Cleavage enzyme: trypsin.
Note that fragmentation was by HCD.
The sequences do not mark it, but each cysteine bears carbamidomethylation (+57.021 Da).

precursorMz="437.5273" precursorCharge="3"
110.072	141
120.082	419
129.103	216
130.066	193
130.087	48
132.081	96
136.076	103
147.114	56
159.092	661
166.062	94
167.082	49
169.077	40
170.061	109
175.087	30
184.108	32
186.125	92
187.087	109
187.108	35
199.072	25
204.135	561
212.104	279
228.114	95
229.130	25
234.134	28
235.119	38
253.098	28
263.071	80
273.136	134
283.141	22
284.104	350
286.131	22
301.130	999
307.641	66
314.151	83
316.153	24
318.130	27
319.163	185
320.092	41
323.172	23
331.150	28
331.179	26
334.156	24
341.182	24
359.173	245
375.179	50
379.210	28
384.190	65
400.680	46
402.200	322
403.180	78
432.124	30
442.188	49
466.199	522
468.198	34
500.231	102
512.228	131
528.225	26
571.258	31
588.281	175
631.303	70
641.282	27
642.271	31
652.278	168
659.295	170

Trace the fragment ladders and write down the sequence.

The precursor's neutral mass is 1309.560 Da, given m/z 437.5273 and charge 3+.

From a start of water plus a proton (19.018), the y ions read from the C-terminal end:
y1 147.114: +128.096 = K
y2 204.135: +57.021 = G
y3 319.163: +115.028 = D
y4 466.199: +147.036 = M(+15.99)
y5 652.278: +186.079 = W
The gap from the last y ion to the whole peptide (MH+) is 658.29, which corresponds to an unresolved gap

b ions in order from the N-terminus, measured from a proton (1.007):
b2 301.130: +300.123 = maybe H + Y, or N + W; order not shown
b4 512.228: +211.098 = maybe N + P; order not shown
b5 659.295: +147.067 = F

The steps fix <gap 300.123><gap 211.098>FWM[Oxidation]DGK, where a mass stands for residues that they leave open.

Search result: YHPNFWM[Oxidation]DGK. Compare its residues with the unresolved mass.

300.123 = YH (calculated 300.122)
211.098 = PN (calculated 211.096)
Whole peptide: calculated 1309.555 Da, measured 1309.560.

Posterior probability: 99%
Peak assignments: 147.114 y1; 204.135 y2; 319.163 y3; 466.199 y4; 652.278 y5; 301.130 b2; 512.228 b4; 659.295 b5; 129.103 y1-H2O; 130.087 y1-NH3; 186.125 y2-H2O; 187.108 y2-NH3; 402.200 y4-CH4SO; 588.281 y5-CH4SO; 318.130 y5-NH3(2+); 641.282 b5-H2O; 642.271 b5-NH3; 273.136 a2; 631.303 a5; 184.108 internal PN-CO; 212.104 internal PN; 235.119 internal HP; 263.071 internal M[Oxidation]D; 320.092 internal M[Oxidation]DG; 334.156 internal FW; 359.173 internal PNF; 110.072 imm H; 120.082 imm F; 136.076 imm Y; 159.092 imm W